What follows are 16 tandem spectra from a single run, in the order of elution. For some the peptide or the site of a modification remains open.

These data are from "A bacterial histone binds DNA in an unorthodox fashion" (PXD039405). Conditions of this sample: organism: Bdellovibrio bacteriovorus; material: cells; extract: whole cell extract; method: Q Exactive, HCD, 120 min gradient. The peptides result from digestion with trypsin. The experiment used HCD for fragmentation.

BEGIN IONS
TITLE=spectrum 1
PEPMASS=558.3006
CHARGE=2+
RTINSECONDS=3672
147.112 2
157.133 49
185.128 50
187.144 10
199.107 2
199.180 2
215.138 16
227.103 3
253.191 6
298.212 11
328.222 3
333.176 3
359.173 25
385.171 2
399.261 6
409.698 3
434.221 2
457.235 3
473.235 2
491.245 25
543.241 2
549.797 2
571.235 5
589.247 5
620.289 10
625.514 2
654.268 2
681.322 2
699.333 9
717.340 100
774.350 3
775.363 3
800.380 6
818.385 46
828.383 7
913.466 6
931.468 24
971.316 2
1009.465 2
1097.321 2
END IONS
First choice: ALLTPEGTGEK (near certain)
Theoretical neutral mass: 1114.5870 Da | Share of listed intensity explained: 91% | Observed mass: 1114.587 Da
Assigned peaks:
y1 147.112
a2 157.133
b2 185.128
internal LT-CO 187.144
internal TP 199.107
internal LT 215.138
internal PE 227.103
b3 298.212
internal LLT 328.222
y3 333.176
y7++ 359.173
internal TPEG 385.171
b4 399.261
y8++ 409.698
y4 434.221
y9-H2O++ 457.235
y5-H2O 473.235
y5 491.245
internal PEGTGE 571.235
y6 620.289
y7-H2O 699.333
y7 717.340
y8-H2O 800.380
y8 818.385
y9-H2O 913.466
y9 931.468

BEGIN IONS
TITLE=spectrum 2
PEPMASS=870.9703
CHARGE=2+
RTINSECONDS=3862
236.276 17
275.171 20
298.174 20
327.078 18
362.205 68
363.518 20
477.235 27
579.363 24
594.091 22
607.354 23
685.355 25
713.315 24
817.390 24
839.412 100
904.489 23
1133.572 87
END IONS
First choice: VLGTHVTQAGSLVDSQK selected as M+1 (very likely)
Theoretical neutral mass: 1738.9214 Da | Share of listed intensity explained: 55% | Observed mass: 1739.926 Da (M+1 peak)
Assigned peaks:
y2 275.171
y3 362.205
y4 477.235
a6 579.363
b6 607.354
y13++ 685.355
y9 904.489
y11 1133.572

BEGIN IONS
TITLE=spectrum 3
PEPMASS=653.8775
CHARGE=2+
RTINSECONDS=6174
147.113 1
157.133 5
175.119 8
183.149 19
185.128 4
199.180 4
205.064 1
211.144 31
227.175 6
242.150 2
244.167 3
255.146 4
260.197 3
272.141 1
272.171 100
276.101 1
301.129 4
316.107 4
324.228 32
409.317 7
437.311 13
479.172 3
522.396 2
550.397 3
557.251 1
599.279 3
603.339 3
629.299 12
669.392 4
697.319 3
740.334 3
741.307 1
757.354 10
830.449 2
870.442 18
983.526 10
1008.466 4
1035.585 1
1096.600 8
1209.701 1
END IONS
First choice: PLLILQGANDPR (near certain)
Theoretical neutral mass: 1305.7405 Da | Share of listed intensity explained: 84% | Observed mass: 1305.740 Da
Assigned peaks:
y1 175.119
a2 183.149
internal LL-CO 199.180
b2 211.144
internal LL 227.175
internal LQ 242.150
y2-NH3 255.146
y2 272.171
b3 324.228
a4 409.317
b4 437.311
b5 550.397
y6 629.299
y7-NH3 740.334
y7 757.354
y8 870.442
y9 983.526
b10 1035.585
y10 1096.600
y11 1209.701

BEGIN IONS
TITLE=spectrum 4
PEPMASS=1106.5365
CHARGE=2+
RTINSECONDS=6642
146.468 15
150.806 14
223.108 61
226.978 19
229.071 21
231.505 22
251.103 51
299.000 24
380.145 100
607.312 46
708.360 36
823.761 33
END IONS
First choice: SYEISYNGEPLHLTPSEFK selected as M+1 (toss-up)
Observed mass: 2211.058 Da (M+1 peak)
Assigned peaks:
a2 223.108
b2 251.103
b3 380.145
y5 607.312
y6 708.360

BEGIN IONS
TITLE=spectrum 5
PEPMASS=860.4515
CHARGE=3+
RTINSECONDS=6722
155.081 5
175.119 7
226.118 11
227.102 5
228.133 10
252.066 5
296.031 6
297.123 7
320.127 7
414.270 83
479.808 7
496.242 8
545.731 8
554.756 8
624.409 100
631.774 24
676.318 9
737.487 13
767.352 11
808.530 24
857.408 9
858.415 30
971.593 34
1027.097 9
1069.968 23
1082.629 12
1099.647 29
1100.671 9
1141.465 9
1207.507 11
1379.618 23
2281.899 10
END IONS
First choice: ATAPSPHQNSSDSVVQYAIPLPGLK selected as M+2 (very likely)
Theoretical neutral mass: 2576.3235 Da | Share of listed intensity explained: 65% | Observed mass: 2578.333 Da (M+2 peak)
Assigned peaks:
b2-H2O 155.081
b3-H2O 226.118
internal VQ 228.133
y4 414.270
y6 624.409
b13-H2O++ 631.774
y7 737.487
y8 808.530
y9 971.593
y10-NH3 1082.629
y10 1099.647
b14 1379.618

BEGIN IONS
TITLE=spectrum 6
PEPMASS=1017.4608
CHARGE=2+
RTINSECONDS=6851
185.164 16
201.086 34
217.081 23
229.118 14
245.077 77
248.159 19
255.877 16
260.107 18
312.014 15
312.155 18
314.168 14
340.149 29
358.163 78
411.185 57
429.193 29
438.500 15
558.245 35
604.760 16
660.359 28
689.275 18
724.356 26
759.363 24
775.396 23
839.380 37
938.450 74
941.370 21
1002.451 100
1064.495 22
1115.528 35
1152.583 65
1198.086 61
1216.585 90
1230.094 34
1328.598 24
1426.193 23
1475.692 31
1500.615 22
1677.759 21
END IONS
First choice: EDIAEMQTIYDTM[+15.9949]VETK selected as M+1 (near certain)
Theoretical neutral mass: 2031.9017 Da | Share of listed intensity explained: 70% | Observed mass: 2032.907 Da (M+1 peak)
Assigned peaks:
internal AE 201.086
a2 217.081
internal DI 229.118
b2 245.077
y2 248.159
internal MQ 260.107
b3-H2O 340.149
b3 358.163
b4-H2O 411.185
b4 429.193
b5 558.245
y6-CH4SO 660.359
b6 689.275
y6 724.356
y7 839.380
y8-CH4SO 938.450
y8 1002.451
y9 1115.528
y10-CH4SO 1152.583
y10 1216.585
y12 1475.692

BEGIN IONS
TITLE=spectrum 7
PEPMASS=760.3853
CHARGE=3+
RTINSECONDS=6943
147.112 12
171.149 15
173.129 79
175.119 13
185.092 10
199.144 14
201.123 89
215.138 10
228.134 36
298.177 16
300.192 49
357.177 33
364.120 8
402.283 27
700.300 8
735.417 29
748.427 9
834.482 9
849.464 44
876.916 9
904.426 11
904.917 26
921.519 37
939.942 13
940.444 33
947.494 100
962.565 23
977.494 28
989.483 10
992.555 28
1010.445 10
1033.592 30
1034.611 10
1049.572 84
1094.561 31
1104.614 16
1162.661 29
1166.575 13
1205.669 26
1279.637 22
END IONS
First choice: TVVVAGPENMNAFPDFADRVK selected as M+2 (near certain)
Theoretical neutral mass: 2276.1260 Da | Share of listed intensity explained: 52% | Observed mass: 2278.134 Da (M+2 peak)
Assigned peaks:
y1 147.112
internal VV-CO 171.149
a2 173.129
internal VV 199.144
b2 201.123
internal VAG 228.134
b3 300.192
y3 402.283
y6 735.417
y16++ 904.426
y17++ 939.942
y17++ 13C 940.444
y8 947.494
y18++ 989.483
y9 1094.561
y11 1279.637

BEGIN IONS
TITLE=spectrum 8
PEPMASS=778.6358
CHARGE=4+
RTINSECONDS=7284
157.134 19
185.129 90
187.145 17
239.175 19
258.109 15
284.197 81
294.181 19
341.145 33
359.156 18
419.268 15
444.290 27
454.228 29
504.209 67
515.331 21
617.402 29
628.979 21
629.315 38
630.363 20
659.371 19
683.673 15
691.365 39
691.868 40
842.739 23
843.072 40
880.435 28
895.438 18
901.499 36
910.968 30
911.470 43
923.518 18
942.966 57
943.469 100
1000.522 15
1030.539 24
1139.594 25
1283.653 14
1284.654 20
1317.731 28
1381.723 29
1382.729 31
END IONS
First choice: AGETILGMDLSHGGHLTHGSPVNFSGMLFK selected as M+1 (very likely)
Theoretical neutral mass: 3109.5114 Da | Share of listed intensity explained: 44% | Observed mass: 3110.514 Da (M+1 peak)
Assigned peaks:
b3 258.109
internal ILG 284.197
y2 294.181
b4-H2O 341.145
b4 359.156
b5-H2O 454.228
b19+++ 628.979
y18+++ 629.315
y24+++ 842.739
y24+++ 13C 843.072
y25+++ 880.435
b19++ 942.966
y8 943.469
y10 1139.594
y12 1283.653
y12 13C 1284.654

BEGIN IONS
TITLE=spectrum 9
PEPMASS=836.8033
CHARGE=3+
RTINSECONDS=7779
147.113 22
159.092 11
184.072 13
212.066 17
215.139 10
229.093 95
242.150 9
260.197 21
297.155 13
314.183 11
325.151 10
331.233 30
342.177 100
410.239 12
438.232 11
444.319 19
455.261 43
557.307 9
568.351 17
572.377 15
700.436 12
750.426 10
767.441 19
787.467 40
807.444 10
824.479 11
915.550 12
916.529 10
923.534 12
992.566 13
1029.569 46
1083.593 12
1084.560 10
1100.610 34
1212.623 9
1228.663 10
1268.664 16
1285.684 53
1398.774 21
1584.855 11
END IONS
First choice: NNILLQAGVSVLGQANQSQQLALK selected as M+1 (near certain)
Theoretical neutral mass: 2506.3867 Da | Share of listed intensity explained: 83% | Observed mass: 2507.388 Da (M+1 peak)
Assigned peaks:
y1 147.113
b2-NH3 212.066
b2 229.093
internal LQ 242.150
y2 260.197
a3 314.183
b3-NH3 325.151
y3 331.233
b3 342.177
b4-NH3 438.232
y4 444.319
b4 455.261
b5 568.351
y5 572.377
y6 700.436
b7 767.441
y7 787.467
b8-NH3 807.444
b9 923.534
y9 1029.569
y10-NH3 1083.593
y10 1100.610
y11 1228.663
y12-NH3 1268.664
y12 1285.684
y13 1398.774
y15 1584.855

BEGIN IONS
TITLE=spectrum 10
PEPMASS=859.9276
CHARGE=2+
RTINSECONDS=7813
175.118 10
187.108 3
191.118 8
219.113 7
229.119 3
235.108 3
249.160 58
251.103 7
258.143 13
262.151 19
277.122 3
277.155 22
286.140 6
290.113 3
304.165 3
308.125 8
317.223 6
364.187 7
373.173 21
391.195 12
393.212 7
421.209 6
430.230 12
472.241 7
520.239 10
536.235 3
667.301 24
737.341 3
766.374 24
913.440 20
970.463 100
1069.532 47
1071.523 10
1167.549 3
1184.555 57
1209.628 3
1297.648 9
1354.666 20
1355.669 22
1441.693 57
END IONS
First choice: IYSGLDVGFVFEESR selected as M+1 (near certain)
Theoretical neutral mass: 1716.8359 Da | Share of listed intensity explained: 90% | Observed mass: 1717.841 Da (M+1 peak)
Assigned peaks:
y1 175.118
internal LD 229.119
a2 249.160
internal YS 251.103
internal SGL 258.143
y2 262.151
b2 277.155
internal GLD 286.140
internal YSG-H2O 290.113
internal VGF 304.165
internal YSG 308.125
b3 364.187
internal SGLD 373.173
y3 391.195
a4 393.212
b4 421.209
y4 520.239
y5 667.301
y6 766.374
y7 913.440
y8 970.463
y9 1069.532
y10-NH3 1167.549
y10 1184.555
y11 1297.648
y12 1354.666
y12 13C 1355.669
y13 1441.693

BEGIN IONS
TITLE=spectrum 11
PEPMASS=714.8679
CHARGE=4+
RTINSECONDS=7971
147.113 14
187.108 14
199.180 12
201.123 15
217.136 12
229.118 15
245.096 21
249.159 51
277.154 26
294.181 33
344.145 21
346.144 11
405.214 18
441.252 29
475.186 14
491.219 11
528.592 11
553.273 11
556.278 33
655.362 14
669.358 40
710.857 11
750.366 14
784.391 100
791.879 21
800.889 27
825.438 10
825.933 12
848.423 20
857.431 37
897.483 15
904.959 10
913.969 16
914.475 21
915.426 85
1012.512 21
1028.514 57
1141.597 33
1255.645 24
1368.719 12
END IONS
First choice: YLQLHEIDKDPM[+15.9949]TLIIMDIDFFK selected as M+2 (near certain)
Theoretical neutral mass: 2853.4333 Da | Share of listed intensity explained: 88% | Observed mass: 2855.442 Da (M+2 peak)
Assigned peaks:
y1 147.113
internal ID-CO 201.123
internal ID 229.118
internal PM[+15.9949] 245.096
a2 249.159
b2 277.154
y2 294.181
internal DID 344.145
internal PM[+15.9949]T 346.144
b3 405.214
y3 441.252
internal MDID 475.186
y4 556.278
b5 655.362
y5 669.358
b12++ 750.366
b6 784.391
b13-H2O++ 791.879
b13++ 800.889
b14-H2O++ 848.423
b14++ 857.431
b7 897.483
b15-H2O++ 904.959
b15++ 913.969
b15++ 13C 914.475
y7 915.426
b8 1012.512
y8 1028.514
y9 1141.597
b10 1255.645

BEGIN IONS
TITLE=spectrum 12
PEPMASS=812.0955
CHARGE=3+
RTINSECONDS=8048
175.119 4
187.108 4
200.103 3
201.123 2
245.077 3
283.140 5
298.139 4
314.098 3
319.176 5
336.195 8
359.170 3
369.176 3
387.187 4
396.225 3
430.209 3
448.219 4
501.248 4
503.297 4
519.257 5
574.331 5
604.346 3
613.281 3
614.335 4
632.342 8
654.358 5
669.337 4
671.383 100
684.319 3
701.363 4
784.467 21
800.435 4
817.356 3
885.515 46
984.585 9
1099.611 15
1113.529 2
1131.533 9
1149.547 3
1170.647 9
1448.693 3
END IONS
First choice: AAGFTALSVDESLADVTLPANLTR selected as M+2 (near certain)
Theoretical neutral mass: 2431.2595 Da | Share of listed intensity explained: 90% | Observed mass: 2433.265 Da (M+2 peak)
Assigned peaks:
y1 175.119
internal SV 187.108
b3 200.103
internal LS 201.123
internal DE 245.077
internal PAN 283.140
y6++ 336.195
internal SLAD 387.187
internal LPAN 396.225
b5-H2O 430.209
b5 448.219
b6-H2O 501.248
y4 503.297
b6 519.257
y5 574.331
a7 604.346
b7-H2O 614.335
b7 632.342
y6-NH3 654.358
y6 671.383
b8-H2O 701.363
y7 784.467
b9-H2O 800.435
y8 885.515
y9 984.585
y10 1099.611
b12-H2O 1131.533
b12 1149.547
y11 1170.647
b15 1448.693

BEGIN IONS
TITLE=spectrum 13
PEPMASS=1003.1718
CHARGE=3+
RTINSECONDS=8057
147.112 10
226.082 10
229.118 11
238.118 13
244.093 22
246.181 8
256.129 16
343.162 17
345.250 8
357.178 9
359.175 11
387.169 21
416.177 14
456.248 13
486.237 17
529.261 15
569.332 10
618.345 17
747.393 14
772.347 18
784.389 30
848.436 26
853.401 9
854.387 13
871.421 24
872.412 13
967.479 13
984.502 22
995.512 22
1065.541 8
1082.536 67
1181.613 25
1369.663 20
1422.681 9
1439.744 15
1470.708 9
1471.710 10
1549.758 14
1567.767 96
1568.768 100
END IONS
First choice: SAQELNEVLVENIPTGMVSFTESGEVVK selected as M+1 (near certain)
Theoretical neutral mass: 3005.4903 Da | Share of listed intensity explained: 94% | Observed mass: 3006.494 Da (M+1 peak)
Assigned peaks:
y1 147.112
internal NE-H2O 226.082
internal EV 229.118
internal PTG-H2O 238.118
internal NE 244.093
y2 246.181
internal PTG 256.129
internal NEV 343.162
y3 345.250
internal ELN 357.178
internal PTGM 387.169
b4 416.177
internal LNEV 456.248
internal PTGMV 486.237
b5 529.261
y6 618.345
y7 747.393
b7 772.347
y15++ 784.389
y8 848.436
b8-H2O 853.401
b8-NH3 854.387
b8 871.421
b9-NH3 967.479
b9 984.502
y9 995.512
y10 1082.536
y11 1181.613
y13 1369.663
b13 1439.744
y14 1470.708
y14 13C 1471.710
y15-H2O 1549.758
y15 1567.767
y15 13C 1568.768

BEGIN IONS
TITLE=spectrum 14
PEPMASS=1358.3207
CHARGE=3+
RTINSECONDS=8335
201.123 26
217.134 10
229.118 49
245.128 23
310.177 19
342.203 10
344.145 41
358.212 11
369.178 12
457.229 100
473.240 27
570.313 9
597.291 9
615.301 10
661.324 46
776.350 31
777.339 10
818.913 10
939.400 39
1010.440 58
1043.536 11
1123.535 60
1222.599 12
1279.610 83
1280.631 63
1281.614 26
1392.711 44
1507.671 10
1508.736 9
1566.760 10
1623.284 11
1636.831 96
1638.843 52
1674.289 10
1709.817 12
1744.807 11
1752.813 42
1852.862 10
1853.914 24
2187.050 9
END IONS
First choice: LDLDISATNVQNMIDKN[+0.9840]GNYSEPFLGVLAYDSTYYK (toss-up) / LDLDISATNVQNMIDKNGNYSEPFLGVLAYDSTYYK selected as M+1 (long shot) / LDLDISATN[+0.9840]VQNMIDKNGNYSEPFLGVLAYDSTYYK (long shot) / LDLDISATNVQNMIDKNGN[+0.9840]YSEPFLGVLAYDSTYYK (long shot)
Deamidation and a 13C precursor both add about 1 Da.
Observed mass: 4071.940 Da
Assigned peaks for the leading candidate:
a2 201.123
internal PF-CO 217.134
b2 229.118
internal PF 245.128
y2 310.177
b3 342.203
internal DLD 344.145
internal PFL 358.212
b4 457.229
y3 473.240
b5 570.313
y5 661.324
y6 776.350
y14++ 818.913
y7 939.400
y8 1010.440
y9 1123.535
y10 1222.599
y11 1279.610
y12 1392.711
y26-NH3++ 1507.671
y14 1636.831
y19 2187.050

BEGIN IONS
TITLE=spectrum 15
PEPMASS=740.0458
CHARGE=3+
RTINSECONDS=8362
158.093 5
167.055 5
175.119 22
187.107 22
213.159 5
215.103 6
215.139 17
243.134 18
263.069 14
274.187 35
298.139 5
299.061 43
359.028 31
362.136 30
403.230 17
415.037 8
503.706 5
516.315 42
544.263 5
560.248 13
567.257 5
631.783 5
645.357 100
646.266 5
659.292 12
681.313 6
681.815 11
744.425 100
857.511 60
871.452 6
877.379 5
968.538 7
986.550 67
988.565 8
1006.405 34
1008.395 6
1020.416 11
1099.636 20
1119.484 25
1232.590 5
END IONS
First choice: VDM[+15.9949]VDDK[+58.0055]ELLELVELEVR (likely)
Observed mass: 2217.116 Da
Assigned peaks:
y1-NH3 158.093
y1 175.119
a2 187.107
internal LV 213.159
b2 215.103
internal EL-CO 215.139
internal EL 243.134
internal DM[+15.9949] 263.069
y2 274.187
b3-CH4SO 298.139
b3 362.136
y3 403.230
b8++ 503.706
y4 516.315
internal DK[+58.0055]EL 544.263
b9++ 560.248
y5 645.357
b11++ 681.313
y6 744.425
y7 857.511
y8-H2O 968.538
y8 986.550
b8 1006.405
y9 1099.636
b9 1119.484

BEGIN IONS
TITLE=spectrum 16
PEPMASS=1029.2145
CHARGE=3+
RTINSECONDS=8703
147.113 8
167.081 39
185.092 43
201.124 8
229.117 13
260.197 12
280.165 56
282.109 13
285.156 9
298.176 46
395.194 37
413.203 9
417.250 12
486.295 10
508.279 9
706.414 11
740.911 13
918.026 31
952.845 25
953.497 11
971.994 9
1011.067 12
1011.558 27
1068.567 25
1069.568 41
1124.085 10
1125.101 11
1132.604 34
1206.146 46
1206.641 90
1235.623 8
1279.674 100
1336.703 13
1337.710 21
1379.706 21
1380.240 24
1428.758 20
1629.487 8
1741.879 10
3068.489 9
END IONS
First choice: LDPSIFFQDADQLIRPSTAYVMTTLLK selected as M+2 (near certain)
Theoretical neutral mass: 3082.6049 Da | Share of listed intensity explained: 66% | Observed mass: 3084.622 Da (M+2 peak)
Assigned peaks:
y1 147.113
internal PS-H2O 167.081
internal PS 185.092
a2 201.124
b2 229.117
y2 260.197
a3 298.176
b4-H2O 395.194
b4 413.203
b5-H2O 508.279
y6 706.414
y13++ 740.911
y16++ 918.026
y18++ 1011.067
y19++ 1068.567
y20-NH3++ 1124.085
y20++ 1132.604
y21++ 1206.146
y21++ 13C 1206.641
y22++ 1279.674
y24++ 1379.706
b15-H2O 1741.879